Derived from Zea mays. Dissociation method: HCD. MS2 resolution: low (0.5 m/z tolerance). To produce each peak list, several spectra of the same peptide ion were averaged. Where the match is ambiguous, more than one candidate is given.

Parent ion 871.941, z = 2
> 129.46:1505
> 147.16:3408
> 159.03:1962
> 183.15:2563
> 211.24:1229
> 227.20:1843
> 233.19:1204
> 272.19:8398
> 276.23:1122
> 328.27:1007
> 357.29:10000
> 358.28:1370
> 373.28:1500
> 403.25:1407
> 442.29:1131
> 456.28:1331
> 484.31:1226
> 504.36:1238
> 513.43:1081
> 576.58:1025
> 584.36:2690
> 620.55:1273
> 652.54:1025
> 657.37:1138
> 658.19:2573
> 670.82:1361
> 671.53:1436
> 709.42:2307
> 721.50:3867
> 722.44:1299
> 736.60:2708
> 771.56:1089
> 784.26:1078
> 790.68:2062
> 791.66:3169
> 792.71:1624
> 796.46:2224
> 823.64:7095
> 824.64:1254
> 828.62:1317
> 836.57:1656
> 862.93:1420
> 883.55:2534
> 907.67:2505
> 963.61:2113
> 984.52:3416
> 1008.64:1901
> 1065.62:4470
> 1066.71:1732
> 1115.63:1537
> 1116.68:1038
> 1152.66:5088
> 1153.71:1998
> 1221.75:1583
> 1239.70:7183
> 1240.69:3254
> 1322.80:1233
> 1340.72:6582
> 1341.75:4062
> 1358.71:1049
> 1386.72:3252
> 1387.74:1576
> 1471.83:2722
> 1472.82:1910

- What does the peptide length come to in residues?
  Residue count: 18.

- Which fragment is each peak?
  147.16 is y1, 357.29 is y3, 456.28 is y4, 513.43 is y5, 584.36 is y6, 721.50 is y7, 836.57 is y8, 1008.64 is y10, 1065.62 is y11, 1152.66 is y12, 1239.70 is y13, 620.55 is y13^2, 1340.72 is y14, 670.82 is y14^2, 1471.83 is y15, 736.60 is y15^2, 828.62 is y17^2, 159.03 is b2, 272.19 is b3, 403.25 is b4, 504.36 is b5, 1386.72 is b15, 1358.71 is a15, 862.93 is parent-H2O^2, 358.28 is y3+i, 722.44 is y7+i, 1066.71 is y11+i, 1153.71 is y12+i, 1240.69 is y13+i, 1341.75 is y14+i, 1387.74 is b15+i, 1472.82 is y15+i

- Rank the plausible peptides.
  SAIMTSSGTADHAGVPIK
Conf.: 99%

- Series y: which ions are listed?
  y1, y3, y4, y5, y6, y7, y8, y10, y11, y12, y13, y14, y15 and y17.

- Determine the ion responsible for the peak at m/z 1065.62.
  Ion: y11. m/z: 1065.62. Corresponds to the last 11 residues (GTADHAGVPIK), charge 1+.

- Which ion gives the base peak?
  At m/z 357.29: y3, corresponding to the last 3 residues (PIK), charge 1+.